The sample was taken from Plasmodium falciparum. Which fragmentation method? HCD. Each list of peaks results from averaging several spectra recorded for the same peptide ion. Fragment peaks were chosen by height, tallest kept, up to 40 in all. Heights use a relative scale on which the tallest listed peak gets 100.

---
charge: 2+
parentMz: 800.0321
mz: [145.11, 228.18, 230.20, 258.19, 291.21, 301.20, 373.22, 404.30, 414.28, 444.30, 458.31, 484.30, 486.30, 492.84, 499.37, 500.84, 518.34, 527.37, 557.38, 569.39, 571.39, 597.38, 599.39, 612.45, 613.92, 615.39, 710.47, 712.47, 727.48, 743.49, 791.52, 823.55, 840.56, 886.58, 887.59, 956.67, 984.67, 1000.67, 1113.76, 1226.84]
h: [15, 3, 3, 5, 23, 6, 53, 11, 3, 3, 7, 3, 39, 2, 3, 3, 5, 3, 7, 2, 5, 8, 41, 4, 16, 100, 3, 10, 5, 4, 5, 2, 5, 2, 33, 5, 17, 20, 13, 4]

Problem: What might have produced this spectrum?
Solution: [+144.1021]-IDILIK[+144.1021]PNLK[+144.1021] (99%)

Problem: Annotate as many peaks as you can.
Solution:
y(1) +K[+144.1021]	291.21
y(2) +L	404.30
y(3) +N	518.34
y(4) +P	615.39
y(5) +K[+144.1021]	887.59
y(5)++	444.30
y(6) +I	1000.67
y(6)++	500.84
y(7) +L	1113.76
y(7)++	557.38
y(8) +I	1226.84
y(8)++	613.92
b(1) +[+144.1021]-I	258.19
b(2) +D	373.22
b(3) +I	486.30
b(4) +L	599.39
b(5) +I	712.47
b(6) +K[+144.1021]	984.67
b(6)++	492.84
y(4)-H2O	597.38
a(1)	230.20
a(3)	458.31
a(4)	571.39
a(6)	956.67
p-NH3++	791.52
internal K[+144.1021]PN	484.30
internal LIK[+144.1021]	499.37
internal ILIK[+144.1021]	612.45
tag ion	145.11

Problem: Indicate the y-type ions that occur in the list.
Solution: y1, y2, y3, y4, y5, y6, y7 and y8.

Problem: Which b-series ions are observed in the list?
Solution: b1, b2, b3, b4, b5 and b6.